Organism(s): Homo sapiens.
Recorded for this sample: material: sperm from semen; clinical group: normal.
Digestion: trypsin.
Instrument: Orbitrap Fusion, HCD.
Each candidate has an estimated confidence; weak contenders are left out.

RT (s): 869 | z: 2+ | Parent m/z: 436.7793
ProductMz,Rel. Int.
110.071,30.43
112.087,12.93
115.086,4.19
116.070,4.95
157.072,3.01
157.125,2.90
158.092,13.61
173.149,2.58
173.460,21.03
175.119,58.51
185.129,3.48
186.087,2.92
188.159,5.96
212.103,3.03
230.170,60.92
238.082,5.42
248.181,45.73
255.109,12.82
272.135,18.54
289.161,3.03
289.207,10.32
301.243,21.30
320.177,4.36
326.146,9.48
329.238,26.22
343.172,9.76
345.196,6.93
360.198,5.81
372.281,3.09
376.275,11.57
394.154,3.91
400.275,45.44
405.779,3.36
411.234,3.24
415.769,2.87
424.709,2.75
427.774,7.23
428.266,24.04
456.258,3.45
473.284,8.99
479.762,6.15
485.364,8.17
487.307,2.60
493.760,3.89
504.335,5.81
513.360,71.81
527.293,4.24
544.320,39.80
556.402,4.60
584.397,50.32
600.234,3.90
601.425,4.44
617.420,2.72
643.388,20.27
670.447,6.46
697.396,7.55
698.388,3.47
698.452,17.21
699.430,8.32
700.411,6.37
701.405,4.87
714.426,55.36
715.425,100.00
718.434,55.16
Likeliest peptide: (tmt)-GLLAGGR
Probability correct: 0.80
Alternatives: another sequence or form (0.20)
Neutral mass: 871.544 Da
Annotated peaks: 112.087 -> R-NH3 immonium | 158.092 -> y1-NH3 | 175.119 -> y1 | 186.087 -> internal-AGG | 230.170 -> cleaved tag | 272.135 -> y3-NH3 | 289.161 -> y3 | 343.172 -> y4-NH3 | 360.198 -> y4 | 372.281 -> a2 | 400.275 -> b2 | 427.774 -> precursor-H2O++ | 428.266 -> precursor-NH3++ | 456.258 -> y5-NH3 | 473.284 -> y5 | 485.364 -> a3 | 513.360 -> b3 | 556.402 -> a4 | 584.397 -> b4